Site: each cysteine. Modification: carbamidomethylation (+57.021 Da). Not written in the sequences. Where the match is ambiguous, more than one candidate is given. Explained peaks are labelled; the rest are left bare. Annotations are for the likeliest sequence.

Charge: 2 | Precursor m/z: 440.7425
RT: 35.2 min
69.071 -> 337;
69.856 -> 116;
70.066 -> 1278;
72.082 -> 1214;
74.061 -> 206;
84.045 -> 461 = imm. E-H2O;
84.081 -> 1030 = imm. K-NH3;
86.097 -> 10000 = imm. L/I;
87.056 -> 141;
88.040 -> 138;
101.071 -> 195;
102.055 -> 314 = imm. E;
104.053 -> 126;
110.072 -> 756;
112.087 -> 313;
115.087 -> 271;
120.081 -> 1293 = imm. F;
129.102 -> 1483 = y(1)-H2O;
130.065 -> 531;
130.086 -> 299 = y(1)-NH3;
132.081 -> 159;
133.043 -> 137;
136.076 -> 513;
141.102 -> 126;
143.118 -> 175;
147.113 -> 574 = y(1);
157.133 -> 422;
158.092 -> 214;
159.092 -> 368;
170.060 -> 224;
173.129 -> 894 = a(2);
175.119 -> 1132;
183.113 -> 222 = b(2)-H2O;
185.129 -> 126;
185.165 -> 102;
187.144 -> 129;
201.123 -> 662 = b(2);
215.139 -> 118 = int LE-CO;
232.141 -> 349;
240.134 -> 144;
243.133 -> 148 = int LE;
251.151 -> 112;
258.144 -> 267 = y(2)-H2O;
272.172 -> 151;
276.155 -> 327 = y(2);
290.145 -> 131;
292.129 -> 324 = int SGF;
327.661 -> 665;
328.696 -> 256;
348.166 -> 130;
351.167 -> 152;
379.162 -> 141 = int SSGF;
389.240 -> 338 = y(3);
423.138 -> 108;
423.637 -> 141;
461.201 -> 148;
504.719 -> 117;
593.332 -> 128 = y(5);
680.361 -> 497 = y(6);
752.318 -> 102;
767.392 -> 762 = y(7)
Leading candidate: ISSGFLEK
Certainty: near certain, 99%
Not ruled out: none close
Modified residues: none; Elemental formula: C40H65N9O13; Explained intensity: 63%; Cleavages seen: 6 of 7; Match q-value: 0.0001; Protein: UDP-N-acetylglucosamine 1-carboxyvinyltransferase (murA, Q2RFY2); Species: Moorella thermoacetica; Order not shown by the fragments: G4-F5

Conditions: The biological source of the sample is Moorella thermoacetica ATCC 39073. Proteolysis was carried out with trypsin. Instrument: Exactive Plus; fragmentation: HCD.